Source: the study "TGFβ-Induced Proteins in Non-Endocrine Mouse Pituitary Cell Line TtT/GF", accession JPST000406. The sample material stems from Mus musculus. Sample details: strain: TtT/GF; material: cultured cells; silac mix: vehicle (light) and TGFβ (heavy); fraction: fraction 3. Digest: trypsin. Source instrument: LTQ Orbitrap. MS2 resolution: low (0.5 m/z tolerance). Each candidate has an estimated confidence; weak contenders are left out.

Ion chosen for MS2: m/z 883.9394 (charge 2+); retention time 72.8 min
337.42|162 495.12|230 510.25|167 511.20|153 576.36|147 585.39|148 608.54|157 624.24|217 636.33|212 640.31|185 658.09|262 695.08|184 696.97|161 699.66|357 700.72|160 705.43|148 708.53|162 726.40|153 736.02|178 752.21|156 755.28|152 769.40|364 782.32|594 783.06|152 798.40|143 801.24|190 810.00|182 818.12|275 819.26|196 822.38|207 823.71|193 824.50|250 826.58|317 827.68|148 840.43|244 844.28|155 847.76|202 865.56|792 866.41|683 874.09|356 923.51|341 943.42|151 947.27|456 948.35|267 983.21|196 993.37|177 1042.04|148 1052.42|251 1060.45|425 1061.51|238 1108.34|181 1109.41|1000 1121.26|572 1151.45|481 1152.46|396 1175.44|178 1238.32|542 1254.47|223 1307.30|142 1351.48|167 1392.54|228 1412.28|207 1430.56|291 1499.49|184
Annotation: [(495.12, "y5"), (624.24, "y6 +E"), (695.08, "y7 +A"), (824.50, "y8 +E"), (923.51, "y9 +V"), (1052.42, "y10 +E"), (1109.41, "y11 +G"), (1238.32, "y12 +E"), (1351.48, "y13 +L"), (658.09, "b7"), (844.28, "b9 +GE"), (943.42, "b10 +V"), (1430.56, "b15"), (640.31, "b7-H2O"), (1254.47, "b13-H2O"), (1499.49, "b16-H2O")]
Interpretation: ASLGSLEGEVEAEASSPK[+6.0201] 99%
Mods: a heavy SILAC label on K18 | Theoretical neutral mass: 1765.8677 Da | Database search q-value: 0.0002 | Protein: AHNAK nucleoprotein (Ahnak, E9Q616) | Position in protein: 5521-5538 | Measured neutral mass: 1765.864 Da